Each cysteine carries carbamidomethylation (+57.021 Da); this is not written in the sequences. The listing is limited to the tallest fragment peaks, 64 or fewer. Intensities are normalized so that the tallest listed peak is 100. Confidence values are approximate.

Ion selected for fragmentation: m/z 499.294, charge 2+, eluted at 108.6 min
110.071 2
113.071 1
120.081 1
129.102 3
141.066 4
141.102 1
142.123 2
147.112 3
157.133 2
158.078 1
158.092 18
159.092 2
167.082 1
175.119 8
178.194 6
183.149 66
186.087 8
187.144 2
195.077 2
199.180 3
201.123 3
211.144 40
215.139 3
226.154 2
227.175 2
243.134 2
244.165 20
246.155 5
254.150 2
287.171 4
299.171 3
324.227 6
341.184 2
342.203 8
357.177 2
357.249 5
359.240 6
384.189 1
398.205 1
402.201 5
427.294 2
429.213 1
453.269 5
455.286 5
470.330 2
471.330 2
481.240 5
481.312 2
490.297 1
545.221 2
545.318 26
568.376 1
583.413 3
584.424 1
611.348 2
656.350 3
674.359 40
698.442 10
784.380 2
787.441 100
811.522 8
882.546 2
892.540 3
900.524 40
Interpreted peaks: y1-NH3 at 158.092; immonium W at 159.092; y1 at 175.119; a2 at 183.149; int LL-CO at 199.180; b2 at 211.144; int LE-CO at 215.139; int LL at 227.175; int LE at 243.134; y2 at 246.155; b3 at 324.227; y3 at 359.240; int LEW at 429.213; b4 at 453.269; y4 at 545.318; y5-H2O at 656.350; y5 at 674.359; y6 at 787.441; y7 at 900.524
Proposed peptide: PLLEWLAR, firm
Modifications: none; Calculated monoisotopic mass: 996.5757 Da; Matched intensity: 72%; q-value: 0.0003; Taxon: Homo sapiens; Neutral mass: 996.573 Da

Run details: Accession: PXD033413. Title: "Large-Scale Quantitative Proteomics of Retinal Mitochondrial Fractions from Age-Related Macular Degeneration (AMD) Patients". Organism: Homo sapiens. The protease used was trypsin. Acquired on Orbitrap Fusion Lumos.